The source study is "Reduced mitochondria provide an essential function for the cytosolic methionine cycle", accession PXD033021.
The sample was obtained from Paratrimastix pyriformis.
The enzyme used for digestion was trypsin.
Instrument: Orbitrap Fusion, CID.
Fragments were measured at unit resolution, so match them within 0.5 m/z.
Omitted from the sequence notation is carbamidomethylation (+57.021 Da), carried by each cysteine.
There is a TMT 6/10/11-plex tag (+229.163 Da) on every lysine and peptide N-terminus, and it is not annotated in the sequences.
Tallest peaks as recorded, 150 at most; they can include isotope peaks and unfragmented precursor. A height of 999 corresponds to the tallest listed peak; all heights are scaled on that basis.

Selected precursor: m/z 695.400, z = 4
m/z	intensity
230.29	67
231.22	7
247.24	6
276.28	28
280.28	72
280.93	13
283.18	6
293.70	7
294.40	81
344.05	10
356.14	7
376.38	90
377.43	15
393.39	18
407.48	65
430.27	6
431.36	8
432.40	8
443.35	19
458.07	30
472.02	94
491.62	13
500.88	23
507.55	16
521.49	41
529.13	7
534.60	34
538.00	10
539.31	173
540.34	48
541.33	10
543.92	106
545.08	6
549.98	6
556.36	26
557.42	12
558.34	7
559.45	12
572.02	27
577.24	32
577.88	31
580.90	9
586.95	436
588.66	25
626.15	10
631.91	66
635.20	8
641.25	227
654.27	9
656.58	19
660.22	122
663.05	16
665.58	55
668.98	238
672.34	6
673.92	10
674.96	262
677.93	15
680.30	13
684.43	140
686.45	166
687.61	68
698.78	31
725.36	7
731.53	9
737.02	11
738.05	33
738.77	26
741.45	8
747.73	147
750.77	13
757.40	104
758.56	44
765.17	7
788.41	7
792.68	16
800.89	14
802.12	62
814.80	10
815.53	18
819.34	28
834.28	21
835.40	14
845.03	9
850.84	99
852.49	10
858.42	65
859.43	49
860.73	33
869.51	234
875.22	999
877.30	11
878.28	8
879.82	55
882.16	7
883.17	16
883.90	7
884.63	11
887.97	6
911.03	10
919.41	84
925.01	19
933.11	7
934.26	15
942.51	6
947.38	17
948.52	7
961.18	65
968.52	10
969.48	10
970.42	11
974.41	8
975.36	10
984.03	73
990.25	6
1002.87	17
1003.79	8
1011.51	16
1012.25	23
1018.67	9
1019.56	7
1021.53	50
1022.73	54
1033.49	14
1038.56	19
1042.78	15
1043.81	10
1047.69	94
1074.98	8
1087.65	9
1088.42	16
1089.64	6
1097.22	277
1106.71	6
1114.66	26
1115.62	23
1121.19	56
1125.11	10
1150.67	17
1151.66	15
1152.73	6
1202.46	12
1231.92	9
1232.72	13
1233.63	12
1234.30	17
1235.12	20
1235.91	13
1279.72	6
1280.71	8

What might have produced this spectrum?
KPEEVTKEEYTAFYK
Probability correct: 99%

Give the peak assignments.
| m/z | ion |
|---|---|
| 294.40 | b1^2 |
| 376.38 | y1 |
| 377.43 | y1 13C |
| 472.02 | b4^2 |
| 539.31 | y2 |
| 540.34 | y2 13C |
| 543.92 | b8^3 |
| 586.95 | b9^3 |
| 641.25 | b10^3 |
| 674.96 | b11^3 |
| 684.43 | b2 |
| 686.45 | y3 |
| 687.61 | y3 13C |
| 747.73 | b13^3 |
| 757.40 | y4 |
| 758.56 | y4 13C |
| 858.42 | y5 |
| 869.51 | y10^2 |
| 919.41 | y11^2 |
| 961.18 | b10^2 |
| 984.03 | y12^2 |
| 1021.53 | y6 |
| 1114.66 | a6 |

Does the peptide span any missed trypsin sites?
1 left uncut: after K7.

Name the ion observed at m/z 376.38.
Ion: y1. m/z: 376.38. Corresponds to the last residue (K), charge 1+.